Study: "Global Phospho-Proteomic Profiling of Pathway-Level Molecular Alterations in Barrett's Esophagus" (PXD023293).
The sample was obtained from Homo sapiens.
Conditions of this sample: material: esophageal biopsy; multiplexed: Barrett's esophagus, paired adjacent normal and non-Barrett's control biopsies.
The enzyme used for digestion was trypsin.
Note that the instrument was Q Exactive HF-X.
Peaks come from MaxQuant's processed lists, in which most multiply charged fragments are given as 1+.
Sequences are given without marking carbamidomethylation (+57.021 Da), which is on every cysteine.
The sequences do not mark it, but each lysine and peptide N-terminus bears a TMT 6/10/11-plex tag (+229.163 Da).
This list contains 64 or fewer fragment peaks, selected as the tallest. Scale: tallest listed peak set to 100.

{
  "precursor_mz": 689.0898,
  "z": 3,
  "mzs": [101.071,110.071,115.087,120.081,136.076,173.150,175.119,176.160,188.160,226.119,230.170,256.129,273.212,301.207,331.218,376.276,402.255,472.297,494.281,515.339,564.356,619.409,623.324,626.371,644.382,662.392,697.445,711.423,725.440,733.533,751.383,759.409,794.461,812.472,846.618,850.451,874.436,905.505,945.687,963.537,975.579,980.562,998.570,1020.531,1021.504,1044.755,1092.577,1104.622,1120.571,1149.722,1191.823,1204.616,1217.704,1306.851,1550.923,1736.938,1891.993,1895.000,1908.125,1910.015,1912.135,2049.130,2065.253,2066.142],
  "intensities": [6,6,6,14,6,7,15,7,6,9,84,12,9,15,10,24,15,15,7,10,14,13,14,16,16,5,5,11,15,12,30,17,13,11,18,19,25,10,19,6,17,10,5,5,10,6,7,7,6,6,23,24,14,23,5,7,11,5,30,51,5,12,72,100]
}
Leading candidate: ATLEN[Deamidated]DFVVLKK
Confidence: almost certain
Mods: deamidation on N5; Formula: C87[13C]12H164N17[15N]3O26; Theoretical neutral mass: 2064.2439 Da; Mass error: +1.8 ppm; Matched intensity: 43%; Cleavages seen: 11 of 11; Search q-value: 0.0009; Stretches of unproven order: none
Peak identities: 230.170 whole tag, 2065.253 p, 874.436 b6, 376.276 y1, 1191.823 y6, 1306.851 y7, 945.687 y4, 846.618 y3, 759.409 b5, 644.382 b4, 626.371 b4-H2O, 301.207 b1, 402.255 b2, 120.081 imm. F, 733.533 y2, 515.339 b3, 1021.504 b7, 273.212 a1, 1092.577 a8, 1044.755 y5, 1120.571 b8, 1550.923 y9